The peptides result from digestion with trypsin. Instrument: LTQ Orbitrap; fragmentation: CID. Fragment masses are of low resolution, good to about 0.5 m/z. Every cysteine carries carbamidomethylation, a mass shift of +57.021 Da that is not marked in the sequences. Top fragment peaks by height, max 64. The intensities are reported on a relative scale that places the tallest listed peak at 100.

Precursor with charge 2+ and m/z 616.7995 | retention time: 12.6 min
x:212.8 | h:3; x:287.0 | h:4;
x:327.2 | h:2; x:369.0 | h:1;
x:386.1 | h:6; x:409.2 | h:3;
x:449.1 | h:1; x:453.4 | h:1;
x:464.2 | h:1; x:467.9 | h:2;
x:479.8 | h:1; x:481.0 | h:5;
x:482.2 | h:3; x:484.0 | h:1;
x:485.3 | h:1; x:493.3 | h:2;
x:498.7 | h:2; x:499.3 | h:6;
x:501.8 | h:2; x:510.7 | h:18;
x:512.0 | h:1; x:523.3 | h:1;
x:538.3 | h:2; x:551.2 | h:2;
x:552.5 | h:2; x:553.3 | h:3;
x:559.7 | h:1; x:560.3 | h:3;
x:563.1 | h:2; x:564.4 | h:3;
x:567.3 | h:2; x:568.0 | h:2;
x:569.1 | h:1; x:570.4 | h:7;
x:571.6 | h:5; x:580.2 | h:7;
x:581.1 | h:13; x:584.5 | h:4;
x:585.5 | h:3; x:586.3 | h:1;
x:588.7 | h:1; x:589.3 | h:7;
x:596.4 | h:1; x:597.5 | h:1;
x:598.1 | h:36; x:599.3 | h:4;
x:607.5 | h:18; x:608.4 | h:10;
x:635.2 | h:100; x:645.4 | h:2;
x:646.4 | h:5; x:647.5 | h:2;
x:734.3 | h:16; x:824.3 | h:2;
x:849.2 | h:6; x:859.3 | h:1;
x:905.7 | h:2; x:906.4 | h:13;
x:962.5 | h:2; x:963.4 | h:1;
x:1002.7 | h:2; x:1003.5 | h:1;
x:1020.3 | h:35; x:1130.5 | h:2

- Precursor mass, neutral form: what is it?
  1231.584 Da, where the mass equals 2 times (m/z − 1.00728).

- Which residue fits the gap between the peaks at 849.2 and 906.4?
  Peak-to-peak difference 57.2; matches glycine (G), residue mass 57.0.

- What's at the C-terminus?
  R, arginine.

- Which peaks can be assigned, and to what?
  409.2 (y(3)), 635.2 (y(5)), 734.3 (y(6)), 849.2 (y(7)), 906.4 (y(8)), 1020.3 (y(9)), 510.7 (y(9)++), 560.3 (y(10)++), 327.2 (b(3)), 499.3 (b(5)), 598.1 (b(6)), 481.0 (b(5)-H2O), 580.2 (b(6)-H2O), 581.1 (b(6)-NH3), 607.5 (parent-H2O++), 599.3 (b(6) isotope)

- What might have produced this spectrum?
  1. IVNGDVPESM[+15.9949]R | 0.99

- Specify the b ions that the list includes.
  b3, b5 and b6.

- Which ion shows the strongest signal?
  The ion y(5) gives the peak at m/z 635.2; it corresponds to the last 5 residues (PESMR), charge 1+.

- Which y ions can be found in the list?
  y3, y5, y6, y7, y8, y9 and y10.